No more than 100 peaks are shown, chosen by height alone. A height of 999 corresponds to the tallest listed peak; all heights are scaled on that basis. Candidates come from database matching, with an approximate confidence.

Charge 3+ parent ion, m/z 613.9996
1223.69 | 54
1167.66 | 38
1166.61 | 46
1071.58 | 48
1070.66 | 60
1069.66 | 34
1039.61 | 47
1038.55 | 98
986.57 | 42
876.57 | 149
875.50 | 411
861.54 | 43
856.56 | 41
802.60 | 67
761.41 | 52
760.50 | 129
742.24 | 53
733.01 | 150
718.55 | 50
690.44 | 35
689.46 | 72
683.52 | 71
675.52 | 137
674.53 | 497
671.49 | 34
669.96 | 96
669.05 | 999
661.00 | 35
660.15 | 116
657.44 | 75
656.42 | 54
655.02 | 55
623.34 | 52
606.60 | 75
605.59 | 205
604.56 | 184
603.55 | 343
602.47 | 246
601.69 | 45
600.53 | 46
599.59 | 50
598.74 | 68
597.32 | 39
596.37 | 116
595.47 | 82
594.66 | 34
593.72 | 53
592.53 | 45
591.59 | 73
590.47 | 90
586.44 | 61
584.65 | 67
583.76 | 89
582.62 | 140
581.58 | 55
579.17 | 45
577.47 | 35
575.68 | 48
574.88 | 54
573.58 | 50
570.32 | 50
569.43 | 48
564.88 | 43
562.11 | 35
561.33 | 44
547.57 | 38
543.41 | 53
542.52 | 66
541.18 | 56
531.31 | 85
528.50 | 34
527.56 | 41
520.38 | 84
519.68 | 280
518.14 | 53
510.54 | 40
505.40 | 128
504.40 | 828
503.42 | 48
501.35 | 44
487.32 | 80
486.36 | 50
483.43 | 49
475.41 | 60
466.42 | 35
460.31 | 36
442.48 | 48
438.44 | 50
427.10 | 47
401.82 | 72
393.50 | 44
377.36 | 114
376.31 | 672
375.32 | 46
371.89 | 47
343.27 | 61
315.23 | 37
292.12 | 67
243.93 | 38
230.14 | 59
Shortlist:
1. (+229.16)-ATEASADYQGLQK(+229.16)	secure
Modifications: a TMT 6/10/11-plex tag on the N-terminus and a TMT 6/10/11-plex tag on K13 | Theoretical neutral mass: 1838.9780 Da | Error: -0.6 ppm | Matched intensity: 59% | Bond coverage: 10 of 12 | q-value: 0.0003
Peak assignments: 376.31 y1; 377.36 y1 M+1; 483.43 y6^2; 486.36 y2-H2O; 487.32 y2-NH3; 504.40 y2; 505.40 y2 M+1; 519.68 b8^2; 531.31 b3; 602.47 b4; 603.55 b10-H2O^2; 657.44 y4-NH3; 660.15 b11-H2O^2; 669.05 b11^2; 674.53 y4; 675.52 y4 M+1; 689.46 b5; 690.44 b5 M+1; 733.01 b12^2; 760.50 b6; 802.60 y5; 875.50 b7; 876.57 b7 M+1; 1038.55 b8; 1039.61 b8 M+1; 1166.61 b9; 1167.66 b9 M+1; 1223.69 b10

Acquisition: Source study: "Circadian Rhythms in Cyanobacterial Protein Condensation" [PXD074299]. Taxon: Synechococcus elongatus PCC 7942 = FACHB-805. Pellet and supernatant proteins chloroform-methanol extracted, trypsin digested, TMT labelled and fractionated; nano C18 Reprosil column, 180 min ACN gradient, Orbitrap Fusion Lumos DDA top20 HCD. The sample: strain: PCC 7942; time: dawn; extract: insoluble pellet fraction. The peptides result from digestion with trypsin. Instrument used: Orbitrap Fusion Lumos. Fragmentation used: CID. Fragment m/z values are accurate only to about 0.5.